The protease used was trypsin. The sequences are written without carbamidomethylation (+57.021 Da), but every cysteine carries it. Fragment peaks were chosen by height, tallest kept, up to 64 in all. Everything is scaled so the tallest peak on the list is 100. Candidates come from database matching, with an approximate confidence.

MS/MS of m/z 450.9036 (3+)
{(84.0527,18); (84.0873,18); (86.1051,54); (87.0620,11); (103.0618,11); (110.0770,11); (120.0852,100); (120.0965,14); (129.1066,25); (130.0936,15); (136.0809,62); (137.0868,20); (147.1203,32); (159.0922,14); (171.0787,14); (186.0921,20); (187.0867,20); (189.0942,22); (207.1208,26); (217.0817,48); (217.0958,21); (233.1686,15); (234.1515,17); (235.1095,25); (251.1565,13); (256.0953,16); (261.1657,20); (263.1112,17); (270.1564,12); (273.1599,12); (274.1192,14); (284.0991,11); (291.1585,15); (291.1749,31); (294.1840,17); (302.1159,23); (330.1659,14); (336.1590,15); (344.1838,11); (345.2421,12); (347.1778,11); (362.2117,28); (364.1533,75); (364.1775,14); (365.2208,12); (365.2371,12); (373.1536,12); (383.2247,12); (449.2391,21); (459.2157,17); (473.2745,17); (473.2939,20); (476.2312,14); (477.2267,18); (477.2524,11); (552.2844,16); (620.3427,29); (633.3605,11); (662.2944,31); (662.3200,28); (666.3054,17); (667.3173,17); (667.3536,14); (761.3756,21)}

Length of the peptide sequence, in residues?
13 residues in total.

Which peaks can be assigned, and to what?
234.15 [y2], 291.16 [y3], 362.21 [y4], 476.23 [y5], 662.32 [y7], 761.38 [y8], 217.08 [b2], 364.15 [b3], 477.23 [b4], 273.16 [y3-18], 137.09 [y3-18(2+)], 344.18 [y4-18], 459.22 [b4-18], 189.09 [a2], 336.16 [a3], 449.24 [a4]

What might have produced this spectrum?
TDFLIVGENAGSK
ID confidence: 99%

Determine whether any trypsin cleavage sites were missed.
It has none.

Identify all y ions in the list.
y2, y3, y4, y5, y7 and y8.

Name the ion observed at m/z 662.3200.
The peak at m/z 662.3200 belongs to y7, i.e. the last 7 residues (GENAGSK), charge 1+.

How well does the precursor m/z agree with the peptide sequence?
Calculated m/z 450.9015 implies an error of +4.6 ppm.